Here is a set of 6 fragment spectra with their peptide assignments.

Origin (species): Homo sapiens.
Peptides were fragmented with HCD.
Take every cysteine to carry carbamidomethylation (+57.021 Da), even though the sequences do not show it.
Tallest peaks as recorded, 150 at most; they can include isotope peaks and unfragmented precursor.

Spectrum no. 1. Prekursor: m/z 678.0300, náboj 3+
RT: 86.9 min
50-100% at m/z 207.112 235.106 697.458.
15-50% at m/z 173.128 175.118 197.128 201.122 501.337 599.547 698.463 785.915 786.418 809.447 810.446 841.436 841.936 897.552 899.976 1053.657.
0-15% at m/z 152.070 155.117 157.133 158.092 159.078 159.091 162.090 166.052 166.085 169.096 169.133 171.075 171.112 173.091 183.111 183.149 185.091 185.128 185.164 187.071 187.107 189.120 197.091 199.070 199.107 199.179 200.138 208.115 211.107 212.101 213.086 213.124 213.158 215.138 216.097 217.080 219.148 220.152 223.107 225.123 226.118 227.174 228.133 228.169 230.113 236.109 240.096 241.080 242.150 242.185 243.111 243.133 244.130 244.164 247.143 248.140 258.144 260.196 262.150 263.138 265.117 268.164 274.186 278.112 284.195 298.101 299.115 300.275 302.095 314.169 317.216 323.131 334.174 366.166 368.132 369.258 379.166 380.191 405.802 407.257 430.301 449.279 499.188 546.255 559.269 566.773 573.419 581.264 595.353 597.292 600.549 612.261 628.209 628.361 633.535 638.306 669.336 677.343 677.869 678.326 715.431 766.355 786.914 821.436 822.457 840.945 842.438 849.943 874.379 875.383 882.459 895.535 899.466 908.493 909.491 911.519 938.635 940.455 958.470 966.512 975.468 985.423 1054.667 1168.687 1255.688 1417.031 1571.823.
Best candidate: SFVQGEESN(deam)DKIPVALGLK
Chance of being right: 0.90
Peak annotations:
- y2, 260.196
- y3, 317.216
- y4, 430.301
- y5, 501.337
- y7, 697.458
- y9, 938.635
- y10, 1053.657
- y11, 1168.687
- y12++, 628.361
- y15++, 785.915
- y16++, 849.943
- b2, 235.106
- b3, 334.174
- b14++, 766.355
- y2-H2O, 242.185
- y16-H2O++, 840.945
- y16-NH3++, 841.436
- a2, 207.112
- internal AL-CO, 157.133
- internal PV-CO, 169.133
- internal VA, 171.112
- internal AL, 185.128
- internal GE, 187.071
- internal PV, 197.128
- internal ES-H2O, 199.070
- internal VQ-CO, 200.138
- internal ES, 217.080
- internal FV-CO, 219.148
- internal VQ, 228.133
- internal ALG, 242.150
- internal DK, 244.130
- internal FV, 247.143
- internal PVA, 268.164
- internal VAL, 284.195
- a2 13C, 208.115
- internal FV-CO 13C, 220.152
- b2 13C, 236.109
- y7 13C, 698.463
- y15++ 13C, 786.418
- y15++ 13C2, 786.914
- y16-NH3++ 13C, 841.936
- y16-NH3++ 13C2, 842.438
- y10 13C, 1054.667

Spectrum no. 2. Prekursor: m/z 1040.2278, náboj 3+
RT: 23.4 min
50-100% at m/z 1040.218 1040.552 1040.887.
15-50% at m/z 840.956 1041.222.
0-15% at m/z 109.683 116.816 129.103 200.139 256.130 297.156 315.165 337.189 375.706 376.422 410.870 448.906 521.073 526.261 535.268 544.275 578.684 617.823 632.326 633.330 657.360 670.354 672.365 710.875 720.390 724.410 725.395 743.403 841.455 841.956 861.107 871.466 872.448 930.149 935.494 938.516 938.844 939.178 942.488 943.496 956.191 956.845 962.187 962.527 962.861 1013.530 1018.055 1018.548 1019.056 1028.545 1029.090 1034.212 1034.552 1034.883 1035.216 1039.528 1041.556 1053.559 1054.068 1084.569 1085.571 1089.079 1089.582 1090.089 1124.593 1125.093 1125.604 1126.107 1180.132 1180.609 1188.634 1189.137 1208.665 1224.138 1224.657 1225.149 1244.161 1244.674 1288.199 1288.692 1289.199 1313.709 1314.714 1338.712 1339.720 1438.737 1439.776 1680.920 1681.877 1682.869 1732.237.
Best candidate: AKDQTKAQAAAPASVPAQAPKRTQAPTKASE
Chance of being right: 0.99
Peak annotations:
- y5, 535.268
- y6, 632.326
- y12, 1313.709
- y12++, 657.360
- y16, 1680.920
- y16++, 840.956
- y20++, 1018.055
- y21++, 1053.559
- y22++, 1089.079
- y23++, 1124.593
- y24++, 1188.634
- y25++, 1224.138
- y26++, 1288.199
- y27++, 1338.712
- b2, 200.139
- b3, 315.165
- b5, 544.275
- b6, 672.365
- b7, 743.403
- b8, 871.466
- b9, 942.488
- b10, 1013.530
- b11, 1084.569
- b14++, 670.354
- b15, 1438.737
- b24++, 1208.665
- b25++, 1244.161
- y24-NH3++, 1180.132
- b3-H2O, 297.156
- b5-H2O, 526.261
- b7-H2O, 725.395
- b13-H2O++, 617.823
- b15-H2O++, 710.875
- prec-H2O+++, 1034.212
- prec-NH3+++, 1034.552
- prec+++, 1040.218
- internal PAS, 256.130
- y6 13C, 633.330
- y16++ 13C, 841.455
- y16++ 13C2, 841.956
- b9 13C, 943.496
- y20++ 13C, 1018.548
- y20++ 13C2, 1019.056
- prec-NH3+++ 13C, 1034.883
- prec-NH3+++ 13C2, 1035.216
- prec+++ 13C, 1040.552
- prec+++ 13C2, 1040.887
- prec+++ 13C3, 1041.222
- y21++ 13C, 1054.068
- b11 13C, 1085.571
- y22++ 13C, 1089.582
- y22++ 13C2, 1090.089
- y23++ 13C, 1125.093
- y23++ 13C2, 1125.604
- y23++ 13C3, 1126.107
- y24++ 13C, 1189.137
- y26++ 13C, 1288.692
- y26++ 13C2, 1289.199
- y12 13C, 1314.714

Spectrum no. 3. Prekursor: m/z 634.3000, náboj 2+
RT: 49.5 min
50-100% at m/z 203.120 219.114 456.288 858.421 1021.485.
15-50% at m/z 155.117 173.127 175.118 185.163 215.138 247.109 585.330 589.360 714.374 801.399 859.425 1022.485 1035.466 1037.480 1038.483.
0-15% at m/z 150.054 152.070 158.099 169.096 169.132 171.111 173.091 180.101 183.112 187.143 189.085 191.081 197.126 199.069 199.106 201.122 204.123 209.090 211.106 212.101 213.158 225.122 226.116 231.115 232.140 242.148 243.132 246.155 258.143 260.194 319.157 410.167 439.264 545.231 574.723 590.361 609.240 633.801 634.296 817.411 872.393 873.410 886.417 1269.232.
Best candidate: M(ox)VYGSEEPLAR
Chance of being right: 0.90
Peak annotations:
- y1, 175.118
- y2, 246.155
- y4, 456.288
- y5, 585.330
- y6, 714.374
- y7, 801.399
- y8, 858.421
- y9, 1021.485
- b2, 247.109
- b3, 410.167
- y4-NH3, 439.264
- b2-CH4SO, 183.112
- a2, 219.114
- prec++, 634.296
- y8 13C, 859.425
- y9 13C, 1022.485

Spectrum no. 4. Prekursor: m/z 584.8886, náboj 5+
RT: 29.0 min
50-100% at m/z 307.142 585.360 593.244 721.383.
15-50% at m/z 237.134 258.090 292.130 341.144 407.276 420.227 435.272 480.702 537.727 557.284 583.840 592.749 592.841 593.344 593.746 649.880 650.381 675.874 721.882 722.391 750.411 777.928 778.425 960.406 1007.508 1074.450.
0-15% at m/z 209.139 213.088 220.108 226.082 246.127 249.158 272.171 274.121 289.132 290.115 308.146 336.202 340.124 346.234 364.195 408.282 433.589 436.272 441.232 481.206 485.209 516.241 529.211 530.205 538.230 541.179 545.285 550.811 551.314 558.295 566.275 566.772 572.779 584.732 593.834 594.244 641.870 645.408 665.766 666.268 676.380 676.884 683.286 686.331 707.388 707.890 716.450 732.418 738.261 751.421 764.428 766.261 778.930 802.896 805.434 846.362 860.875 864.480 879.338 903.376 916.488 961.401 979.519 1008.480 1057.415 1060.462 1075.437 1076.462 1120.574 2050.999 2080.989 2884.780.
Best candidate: VVVHPLAKPGADPCLYQNGGCEHICK with an M+1 precursor
Chance of being right: 0.90
Peak annotations:
- y2, 307.142
- y3, 420.227
- y4, 557.284
- y5, 686.331
- y6, 846.362
- y7, 903.376
- y8, 960.406
- y8++, 480.702
- y9, 1074.450
- y9++, 537.727
- y11++, 683.286
- b4, 435.272
- b6, 645.408
- b7, 716.450
- b12++, 592.841
- b14++, 721.383
- b15++, 777.928
- y2-H2O, 289.132
- y2-NH3, 290.115
- y9-NH3, 1057.415
- y9-NH3++, 529.211
- y10-H2O++, 592.749
- y10-NH3++, 593.244
- a4, 407.276
- internal VH-CO, 209.139
- internal DP, 213.088
- internal VH, 237.134
- internal CL-CO, 246.127
- internal PC, 258.090
- internal CL, 274.121
- internal YQ, 292.130
- internal VVH, 336.202
- internal PGAD, 341.144
- y2 13C, 308.146
- a4 13C, 408.282
- b4 13C, 436.272
- y8++ 13C, 481.206
- y9++ 13C, 538.230
- b12++ 13C, 593.344
- y10-NH3++ 13C, 593.746
- y10-NH3++ 13C2, 594.244
- b14++ 13C, 721.882
- b15++ 13C, 778.425
- b15++ 13C2, 778.930
- y8 13C, 961.401

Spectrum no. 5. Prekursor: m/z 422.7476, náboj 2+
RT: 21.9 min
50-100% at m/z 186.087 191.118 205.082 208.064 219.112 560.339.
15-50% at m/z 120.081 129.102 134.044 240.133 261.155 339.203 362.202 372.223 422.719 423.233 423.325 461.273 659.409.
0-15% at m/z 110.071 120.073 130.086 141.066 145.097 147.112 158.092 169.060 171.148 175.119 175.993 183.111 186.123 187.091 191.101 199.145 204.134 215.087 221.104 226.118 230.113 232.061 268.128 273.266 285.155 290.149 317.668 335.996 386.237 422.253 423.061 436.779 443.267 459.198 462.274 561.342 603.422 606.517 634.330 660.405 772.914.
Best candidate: ANVVVTGGK
Chance of being right: 0.99
Peak annotations:
- y1, 147.112
- y2, 204.134
- y3, 261.155
- y4, 362.202
- y5, 461.273
- y6, 560.339
- y7, 659.409
- b2, 186.087
- b3, 285.155
- y1-H2O, 129.102
- y1-NH3, 130.086
- y2-H2O, 186.123
- b2-NH3, 169.060
- b3-NH3, 268.128
- a2, 158.092
- b2 13C, 187.091
- y5 13C, 462.274
- y6 13C, 561.342

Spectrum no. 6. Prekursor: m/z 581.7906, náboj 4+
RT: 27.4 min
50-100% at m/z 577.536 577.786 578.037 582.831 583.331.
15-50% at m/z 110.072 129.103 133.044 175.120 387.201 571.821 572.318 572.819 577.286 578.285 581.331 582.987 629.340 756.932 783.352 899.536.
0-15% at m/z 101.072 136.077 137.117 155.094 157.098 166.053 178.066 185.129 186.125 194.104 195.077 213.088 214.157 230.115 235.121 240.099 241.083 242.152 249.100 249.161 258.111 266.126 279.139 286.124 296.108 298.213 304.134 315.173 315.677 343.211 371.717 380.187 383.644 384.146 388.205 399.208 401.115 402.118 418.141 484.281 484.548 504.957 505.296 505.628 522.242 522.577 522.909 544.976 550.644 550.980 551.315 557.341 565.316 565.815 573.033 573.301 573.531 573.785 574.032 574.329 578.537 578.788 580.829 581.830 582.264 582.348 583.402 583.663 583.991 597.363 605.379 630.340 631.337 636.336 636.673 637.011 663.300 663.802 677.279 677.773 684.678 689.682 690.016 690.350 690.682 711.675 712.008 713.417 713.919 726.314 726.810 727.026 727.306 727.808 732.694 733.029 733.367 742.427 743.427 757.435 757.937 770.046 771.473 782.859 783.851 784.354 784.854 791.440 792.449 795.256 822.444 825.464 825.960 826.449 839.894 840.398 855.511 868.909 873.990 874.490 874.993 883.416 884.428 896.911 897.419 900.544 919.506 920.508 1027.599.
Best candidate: QECCPHSTDRVVLIGGKPDR
Chance of being right: 0.99
Peak annotations:
- y1, 175.120
- y3, 387.201
- y3++, 194.104
- y5, 572.318
- y6, 629.340
- y6++, 315.173
- y7, 742.427
- y7++, 371.717
- y8, 855.511
- y11++, 605.379
- y13++, 713.417
- y14++, 756.932
- y14+++, 504.957
- y15++, 825.464
- y15+++, 550.644
- y16++, 873.990
- y17+++, 636.336
- y18+++, 689.682
- y19+++, 732.694
- b2, 258.111
- b3, 418.141
- b2-H2O, 240.099
- b2-NH3, 241.083
- b3-NH3, 401.115
- b6-NH3, 795.256
- b11-NH3++, 677.279
- b12-H2O++, 726.314
- b12-NH3++, 726.810
- b13-H2O++, 782.859
- b13-NH3++, 783.352
- b14-NH3++, 839.894
- b16-NH3++, 896.911
- a1, 101.072
- a2, 230.115
- prec-H2O++++, 577.286
- prec-NH3++++, 577.536
- internal GK, 186.125
- internal PD, 213.088
- internal PH, 235.121
- imm(H), 110.072
- imm(C(cam)), 133.044
- y6++ 13C, 315.677
- y3 13C, 388.205
- b3-NH3 13C, 402.118
- y14+++ 13C, 505.296
- y14+++ 13C2, 505.628
- y15+++ 13C, 550.980
- y15+++ 13C2, 551.315
- prec-NH3++++ 13C, 577.786
- prec-NH3++++ 13C2, 578.037
- prec-NH3++++ 13C3, 578.285
- y6 13C, 630.340
- y6 13C2, 631.337
- y17+++ 13C, 636.673
- y17+++ 13C2, 637.011
- y18+++ 13C, 690.016
- y18+++ 13C2, 690.350
- y18+++ 13C3, 690.682
- y13++ 13C, 713.919
- b12-NH3++ 13C, 727.306
- b12-NH3++ 13C2, 727.808
- y19+++ 13C, 733.029
- y19+++ 13C2, 733.367
- y7 13C, 743.427
- y14++ 13C, 757.435
- y14++ 13C2, 757.937
- b13-NH3++ 13C, 783.851
- b13-NH3++ 13C2, 784.354
- b13-NH3++ 13C3, 784.854
- y15++ 13C, 825.960
- b14-NH3++ 13C, 840.398
- y16++ 13C, 874.490
- y16++ 13C2, 874.993
- b16-NH3++ 13C, 897.419